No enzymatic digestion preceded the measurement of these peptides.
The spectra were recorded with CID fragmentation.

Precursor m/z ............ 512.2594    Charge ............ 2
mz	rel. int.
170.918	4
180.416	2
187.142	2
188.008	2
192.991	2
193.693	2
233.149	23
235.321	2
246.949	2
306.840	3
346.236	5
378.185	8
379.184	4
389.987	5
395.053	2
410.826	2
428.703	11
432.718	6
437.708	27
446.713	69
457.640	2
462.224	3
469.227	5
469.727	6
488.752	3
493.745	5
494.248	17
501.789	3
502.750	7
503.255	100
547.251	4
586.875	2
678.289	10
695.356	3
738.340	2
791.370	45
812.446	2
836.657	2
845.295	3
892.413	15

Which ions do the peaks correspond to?
mz,ion
233.149,y2
346.236,y3
437.708,b8-H2O 2+
446.713,b8 2+
503.255,p-H2O 2+
547.251,b5
678.289,b6
791.370,b7
892.413,b8

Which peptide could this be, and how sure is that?
DRSSTMLTL [0.95]

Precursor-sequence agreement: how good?
The error is -2.3 ppm relative to the theoretical m/z of 512.2606.